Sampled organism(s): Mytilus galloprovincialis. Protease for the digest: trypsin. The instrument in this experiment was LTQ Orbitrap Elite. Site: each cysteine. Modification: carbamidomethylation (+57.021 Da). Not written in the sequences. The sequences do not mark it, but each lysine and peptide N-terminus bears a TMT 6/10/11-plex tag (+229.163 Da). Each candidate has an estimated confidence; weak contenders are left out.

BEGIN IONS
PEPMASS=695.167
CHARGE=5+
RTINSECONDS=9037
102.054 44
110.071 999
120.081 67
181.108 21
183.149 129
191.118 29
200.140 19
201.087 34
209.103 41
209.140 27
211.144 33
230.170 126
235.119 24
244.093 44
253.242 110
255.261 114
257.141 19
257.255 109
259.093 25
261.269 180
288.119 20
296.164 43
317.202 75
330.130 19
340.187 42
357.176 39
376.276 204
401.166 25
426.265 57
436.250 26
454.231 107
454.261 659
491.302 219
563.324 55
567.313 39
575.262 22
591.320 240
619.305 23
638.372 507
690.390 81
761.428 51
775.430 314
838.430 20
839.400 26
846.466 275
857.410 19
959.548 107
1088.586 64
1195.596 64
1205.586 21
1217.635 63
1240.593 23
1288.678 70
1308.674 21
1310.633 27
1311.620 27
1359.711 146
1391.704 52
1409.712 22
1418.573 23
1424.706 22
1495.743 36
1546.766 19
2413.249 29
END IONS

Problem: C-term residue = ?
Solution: That is lysine (K).

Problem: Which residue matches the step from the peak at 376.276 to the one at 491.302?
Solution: The separation is 115.026, consistent with aspartate (D) at residue mass 115.027.

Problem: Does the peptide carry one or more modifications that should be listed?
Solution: No, nothing to report.

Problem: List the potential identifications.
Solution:
1. SHHVAFSAELTHPIENIAAEEIAHFDK	near certain

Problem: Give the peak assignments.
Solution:
  102.05 imm. E
  110.07 imm. H
  120.08 imm. F
  181.11 AH-CO internal
  183.15 PI-CO internal
  201.09 AE internal
  209.10 AH internal
  211.14 PI internal
  230.17 cleaved tag
  235.12 HP internal
  244.09 EN internal
  259.09 EE internal
  288.12 SAE internal
  296.16 b3++
  317.20 b1+
  330.13 AEE internal
  340.19 PIE internal
  357.18 IEN internal
  376.28 y1+
  401.17 AAEE internal
  426.27 a2+
  436.25 b2-H2O+
  454.23 PIEN internal
  454.26 b2+
  491.30 y2+
  563.32 a3+
  567.31 PIENI internal
  591.32 b3+
  638.37 y3+
  690.39 b4+
  761.43 b5+
  775.43 y4+
  838.43 b21+++
  846.47 y5+
  959.55 y6+
  1088.59 y7+
  1195.60 b9+
  1217.64 y8+
  1288.68 y9+
  1308.67 b10+
  1359.71 y10+
  1391.70 y23++

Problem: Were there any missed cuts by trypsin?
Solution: Missed sites: 0.

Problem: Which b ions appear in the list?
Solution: b1, b2, b3, b4, b5, b9, b10 and b21.

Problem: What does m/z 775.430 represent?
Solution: The signal at m/z 775.430 corresponds to y4+, namely the last 4 residues (HFDK), charge 1+.

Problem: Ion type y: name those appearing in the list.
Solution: y1, y2, y3, y4, y5, y6, y7, y8, y9, y10 and y23.